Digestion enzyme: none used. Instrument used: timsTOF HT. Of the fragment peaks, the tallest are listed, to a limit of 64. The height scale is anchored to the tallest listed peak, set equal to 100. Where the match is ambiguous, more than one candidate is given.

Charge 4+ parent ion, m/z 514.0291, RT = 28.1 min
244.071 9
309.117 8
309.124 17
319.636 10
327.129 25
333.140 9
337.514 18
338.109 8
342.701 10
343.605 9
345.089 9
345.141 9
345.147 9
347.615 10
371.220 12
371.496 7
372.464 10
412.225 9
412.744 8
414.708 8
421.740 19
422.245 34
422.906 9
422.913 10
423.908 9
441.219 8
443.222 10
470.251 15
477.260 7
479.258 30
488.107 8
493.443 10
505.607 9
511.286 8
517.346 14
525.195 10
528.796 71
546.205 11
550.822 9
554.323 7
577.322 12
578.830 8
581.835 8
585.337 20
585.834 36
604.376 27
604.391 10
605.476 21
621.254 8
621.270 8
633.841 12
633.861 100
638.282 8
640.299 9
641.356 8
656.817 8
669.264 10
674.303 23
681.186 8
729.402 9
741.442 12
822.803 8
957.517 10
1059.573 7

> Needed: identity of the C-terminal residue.
L/I, leucine or isoleucine.

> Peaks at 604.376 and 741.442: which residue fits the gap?
The gap amounts to 137.066; the matching residue is histidine (H) at residue mass 137.059.

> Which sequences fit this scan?
ETNLESLPLVDTHSKRTL [99%]

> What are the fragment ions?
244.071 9 none
309.117 8 none
309.124 17 none
319.636 10 none
327.129 25 b3-H2O+
333.140 9 none
337.514 18 none
338.109 8 none
342.701 10 none
343.605 9 none
345.089 9 none
345.141 9 b3+
345.147 9 none
347.615 10 none
371.220 12 y6++
371.496 7 none
372.464 10 none
412.225 9 none
412.744 8 y7-H2O++
414.708 8 none
421.740 19 y7++
422.245 34 none
422.906 9 none
422.913 10 y11+++
423.908 9 none
441.219 8 none
443.222 10 none
470.251 15 y8-H2O++
477.260 7 none
479.258 30 y8++
488.107 8 none
493.443 10 none
505.607 9 none
511.286 8 none
517.346 14 y4+
525.195 10 none
528.796 71 y9++
546.205 11 none
550.822 9 none
554.323 7 none
577.322 12 none
578.830 8 none
581.835 8 none
585.337 20 y10++
585.834 36 none
604.376 27 y5+
604.391 10 none
605.476 21 none
621.254 8 none
621.270 8 none
633.841 12 none
633.861 100 y11++
638.282 8 none
640.299 9 none
641.356 8 none
656.817 8 none
669.264 10 none
674.303 23 b6+
681.186 8 none
729.402 9 none
741.442 12 y6+
822.803 8 none
957.517 10 y8+
1059.573 7 none

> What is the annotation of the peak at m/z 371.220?
At m/z 371.220: y6++, corresponding to the last 6 residues (HSKRTL), charge 2+.

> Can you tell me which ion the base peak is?
mz=633.861; ion=y11++; description=the last 11 residues (PLVDTHSKRTL), charge 2+